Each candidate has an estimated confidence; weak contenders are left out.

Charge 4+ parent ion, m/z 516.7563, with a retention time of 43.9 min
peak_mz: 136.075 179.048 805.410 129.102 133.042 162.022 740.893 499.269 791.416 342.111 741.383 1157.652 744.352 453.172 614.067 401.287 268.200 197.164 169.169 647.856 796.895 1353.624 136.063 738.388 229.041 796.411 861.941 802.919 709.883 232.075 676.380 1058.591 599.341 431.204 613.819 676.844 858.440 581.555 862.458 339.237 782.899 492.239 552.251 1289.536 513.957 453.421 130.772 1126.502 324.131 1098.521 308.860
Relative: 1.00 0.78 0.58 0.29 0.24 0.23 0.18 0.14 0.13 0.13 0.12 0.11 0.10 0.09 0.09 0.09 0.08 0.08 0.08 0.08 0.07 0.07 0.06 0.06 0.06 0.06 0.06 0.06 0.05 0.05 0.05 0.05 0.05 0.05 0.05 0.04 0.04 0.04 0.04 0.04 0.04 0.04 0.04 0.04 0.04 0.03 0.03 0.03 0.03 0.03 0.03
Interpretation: KKNLDSTTVAVHGEEIYC[Carbamidomethyl] (prob. 99%)
Modified residues: carbamidomethylation on C18
Elemental formula: C88H142N24O31S
Calculated monoisotopic mass: 2062.9994 Da
Explained intensity: 63%
Backbone bonds with an ion: 10 of 17
Stretches of unproven order: N3-D5, S6-A10
Peak identities: 129.102 b2^2+ | 133.042 imm C(cam) | 136.075 imm Y | 179.048 y1 | 324.131 internal HGE | 342.111 y2 | 453.172 internal HGEE | 599.341 b5 | 647.856 b12^2+ | 676.380 b13^2+ | 740.893 b14^2+ | 796.411 b15-H2O^2+ | 796.895 b15-NH3^2+ | 805.410 b15^2+ | 861.941 b16^2+ | 1058.591 b10 | 1157.652 b11

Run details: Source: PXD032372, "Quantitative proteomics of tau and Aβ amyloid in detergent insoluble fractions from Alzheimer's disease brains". The sample comes from Homo sapiens. Sample conditions: material: frontal cortex; clinical group: Alzheimer's disease. Enzymatic digestion was performed using Lys-N. Spectra were acquired by HCD fragmentation; the instrument was Orbitrap Eclipse.